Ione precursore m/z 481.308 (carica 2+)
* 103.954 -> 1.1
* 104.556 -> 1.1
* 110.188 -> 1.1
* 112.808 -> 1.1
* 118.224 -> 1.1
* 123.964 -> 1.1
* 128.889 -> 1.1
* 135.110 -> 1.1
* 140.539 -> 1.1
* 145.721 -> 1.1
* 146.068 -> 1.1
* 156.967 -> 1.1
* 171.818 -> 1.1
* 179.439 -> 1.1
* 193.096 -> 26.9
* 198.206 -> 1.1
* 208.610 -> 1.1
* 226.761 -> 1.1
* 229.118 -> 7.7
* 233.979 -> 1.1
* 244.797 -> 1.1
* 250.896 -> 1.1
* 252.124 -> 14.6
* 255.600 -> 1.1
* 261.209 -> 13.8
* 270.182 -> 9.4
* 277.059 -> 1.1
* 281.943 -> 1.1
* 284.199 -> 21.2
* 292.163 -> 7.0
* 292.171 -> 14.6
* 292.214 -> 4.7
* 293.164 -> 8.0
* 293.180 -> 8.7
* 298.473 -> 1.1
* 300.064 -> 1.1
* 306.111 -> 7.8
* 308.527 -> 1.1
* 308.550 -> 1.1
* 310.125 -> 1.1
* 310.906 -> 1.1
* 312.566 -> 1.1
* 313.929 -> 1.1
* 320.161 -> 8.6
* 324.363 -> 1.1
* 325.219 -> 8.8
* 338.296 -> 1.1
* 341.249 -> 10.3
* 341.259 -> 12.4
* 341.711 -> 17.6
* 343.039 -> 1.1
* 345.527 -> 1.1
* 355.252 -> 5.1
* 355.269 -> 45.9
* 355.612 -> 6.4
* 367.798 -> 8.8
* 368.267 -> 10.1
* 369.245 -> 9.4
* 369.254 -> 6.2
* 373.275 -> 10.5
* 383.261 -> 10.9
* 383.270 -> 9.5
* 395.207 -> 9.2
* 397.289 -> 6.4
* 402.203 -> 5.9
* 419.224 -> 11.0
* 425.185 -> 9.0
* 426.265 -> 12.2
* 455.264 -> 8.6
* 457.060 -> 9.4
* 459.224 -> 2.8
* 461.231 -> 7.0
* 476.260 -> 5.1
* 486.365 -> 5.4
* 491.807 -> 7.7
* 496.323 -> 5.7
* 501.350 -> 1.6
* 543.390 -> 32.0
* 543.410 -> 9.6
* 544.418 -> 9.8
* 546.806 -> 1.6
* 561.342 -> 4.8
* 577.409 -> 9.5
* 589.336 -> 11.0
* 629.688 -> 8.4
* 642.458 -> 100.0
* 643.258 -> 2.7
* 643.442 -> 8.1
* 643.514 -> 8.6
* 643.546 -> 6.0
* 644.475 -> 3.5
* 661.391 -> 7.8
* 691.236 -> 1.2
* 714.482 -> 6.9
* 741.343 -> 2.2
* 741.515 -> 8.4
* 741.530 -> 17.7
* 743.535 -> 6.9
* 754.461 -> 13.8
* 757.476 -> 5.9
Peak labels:
m/z 642.458: y(6)
m/z 355.269: y(3)-H2O
m/z 543.390: y(5)
m/z 193.096: a(1)
m/z 284.199: int GLI
m/z 741.530: y(7)
m/z 419.224: b(3)
m/z 589.336: b(5)
m/z 373.275: y(3)
m/z 270.182: int VGL
m/z 320.161: b(2)
m/z 292.163: a(2)
m/z 486.365: y(4)
m/z 561.342: a(5)
Ranking:
1. (+57.02)-YVVGLIIK (confidence 0.85)
Formula: C47H80N10O11; Backbone bonds with an ion: 5 of 7; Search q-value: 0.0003; Protein match: Exportin-1 (XPO1, O14980); Protein's organism: Homo sapiens

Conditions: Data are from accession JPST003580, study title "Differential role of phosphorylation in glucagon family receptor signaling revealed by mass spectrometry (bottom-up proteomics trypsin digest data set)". The sample was prepared from Homo sapiens. Sample conditions: strain: FreeStyle 293-F; material: cells; treatment: glucagon (1-29); dose: 1 µM; time: 10 min. Proteolysis: trypsin.